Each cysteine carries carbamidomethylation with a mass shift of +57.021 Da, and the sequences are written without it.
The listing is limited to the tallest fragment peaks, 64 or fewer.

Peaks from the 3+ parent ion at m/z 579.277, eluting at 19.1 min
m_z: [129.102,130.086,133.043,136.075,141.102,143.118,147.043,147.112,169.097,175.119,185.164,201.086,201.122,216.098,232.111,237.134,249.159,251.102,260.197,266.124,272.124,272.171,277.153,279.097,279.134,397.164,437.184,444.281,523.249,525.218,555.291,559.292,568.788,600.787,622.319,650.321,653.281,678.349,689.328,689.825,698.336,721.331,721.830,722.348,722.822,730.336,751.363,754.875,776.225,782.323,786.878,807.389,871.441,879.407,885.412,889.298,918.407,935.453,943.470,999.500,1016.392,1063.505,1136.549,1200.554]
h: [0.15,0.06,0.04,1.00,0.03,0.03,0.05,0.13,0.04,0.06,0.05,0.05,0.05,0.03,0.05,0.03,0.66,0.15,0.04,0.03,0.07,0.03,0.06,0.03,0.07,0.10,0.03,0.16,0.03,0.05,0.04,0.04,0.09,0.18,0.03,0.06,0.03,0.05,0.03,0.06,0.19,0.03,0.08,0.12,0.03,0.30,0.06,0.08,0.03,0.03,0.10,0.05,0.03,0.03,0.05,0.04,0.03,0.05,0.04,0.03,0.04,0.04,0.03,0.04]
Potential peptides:
1. YICVHQQESM(+15.99)PSLK (prob. 99%)
Mods: oxidation on M10
Theoretical neutral mass: 1734.8069 Da
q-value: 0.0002
Residues whose order the peaks leave open: S9-M10, P11-S12
Fragment annotation: [(129.102, "y1-H2O"), (130.086, "y1-NH3"), (133.043, "immonium C(cam)"), (136.075, "immonium Y"), (147.112, "y1"), (201.122, "SL internal"), (237.134, "VH internal"), (249.159, "a2"), (260.197, "y2"), (266.124, "HQ internal"), (277.153, "b2"), (397.164, "CVH internal"), (437.184, "b3"), (444.281, "y4"), (523.249, "y9-H2O++"), (568.788, "y10-CH4SO++"), (600.787, "y10++"), (650.321, "y11++"), (678.349, "y6"), (698.336, "y12-CH4SO++"), (721.331, "y12-H2O++"), (730.336, "y12++"), (754.875, "y13-CH4SO++"), (786.878, "y13++"), (807.389, "y7"), (935.453, "y8"), (1063.505, "y9")]

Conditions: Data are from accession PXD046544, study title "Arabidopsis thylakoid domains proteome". Sample organism: Arabidopsis thaliana. The peptides come from proteins digested with trypsin. Which instrument and fragmentation? Q Exactive and HCD.